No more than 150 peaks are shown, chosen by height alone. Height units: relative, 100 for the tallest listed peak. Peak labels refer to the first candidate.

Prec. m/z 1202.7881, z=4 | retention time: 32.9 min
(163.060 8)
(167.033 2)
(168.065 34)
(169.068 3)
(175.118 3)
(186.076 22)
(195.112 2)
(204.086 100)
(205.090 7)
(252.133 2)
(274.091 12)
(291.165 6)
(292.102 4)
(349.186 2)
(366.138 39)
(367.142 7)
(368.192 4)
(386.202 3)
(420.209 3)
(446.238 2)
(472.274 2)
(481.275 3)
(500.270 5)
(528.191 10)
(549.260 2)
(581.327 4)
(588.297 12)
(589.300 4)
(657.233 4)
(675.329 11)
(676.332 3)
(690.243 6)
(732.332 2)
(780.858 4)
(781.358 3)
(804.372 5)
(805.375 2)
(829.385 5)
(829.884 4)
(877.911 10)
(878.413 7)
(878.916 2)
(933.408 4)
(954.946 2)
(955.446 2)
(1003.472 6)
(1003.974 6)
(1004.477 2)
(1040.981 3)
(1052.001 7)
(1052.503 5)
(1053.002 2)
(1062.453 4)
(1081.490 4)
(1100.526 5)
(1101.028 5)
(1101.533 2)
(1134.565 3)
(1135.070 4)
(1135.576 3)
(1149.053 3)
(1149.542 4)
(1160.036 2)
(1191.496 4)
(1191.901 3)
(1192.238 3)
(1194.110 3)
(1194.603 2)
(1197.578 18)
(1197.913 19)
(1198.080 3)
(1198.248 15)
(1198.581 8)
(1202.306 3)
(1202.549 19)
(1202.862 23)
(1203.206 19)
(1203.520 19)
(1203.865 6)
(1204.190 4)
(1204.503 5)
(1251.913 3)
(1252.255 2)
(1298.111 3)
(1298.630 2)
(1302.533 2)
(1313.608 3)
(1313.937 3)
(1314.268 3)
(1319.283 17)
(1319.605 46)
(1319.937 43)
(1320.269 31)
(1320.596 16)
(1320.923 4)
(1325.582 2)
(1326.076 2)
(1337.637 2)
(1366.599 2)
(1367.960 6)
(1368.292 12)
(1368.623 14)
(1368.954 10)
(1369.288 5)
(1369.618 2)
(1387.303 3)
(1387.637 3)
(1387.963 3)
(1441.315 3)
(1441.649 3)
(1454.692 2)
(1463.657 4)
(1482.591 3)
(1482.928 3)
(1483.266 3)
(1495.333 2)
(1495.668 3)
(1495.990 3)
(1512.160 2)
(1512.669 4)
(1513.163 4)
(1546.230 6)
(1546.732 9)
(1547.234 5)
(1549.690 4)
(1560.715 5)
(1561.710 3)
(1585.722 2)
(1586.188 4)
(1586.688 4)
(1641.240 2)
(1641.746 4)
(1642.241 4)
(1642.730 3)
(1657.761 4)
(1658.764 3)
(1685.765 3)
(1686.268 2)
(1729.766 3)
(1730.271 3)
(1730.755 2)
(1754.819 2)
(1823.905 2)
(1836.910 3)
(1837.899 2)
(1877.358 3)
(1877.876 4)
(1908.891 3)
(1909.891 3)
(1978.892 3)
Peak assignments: nothing assigned
First choice: unknown
Neutral mass: 4807.123 Da

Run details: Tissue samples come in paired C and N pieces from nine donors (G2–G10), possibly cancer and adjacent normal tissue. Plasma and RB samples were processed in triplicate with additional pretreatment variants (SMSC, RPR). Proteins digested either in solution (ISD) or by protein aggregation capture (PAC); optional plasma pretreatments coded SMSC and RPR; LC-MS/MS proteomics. Proteolysis was carried out with trypsin. Fragmentation method: HCD.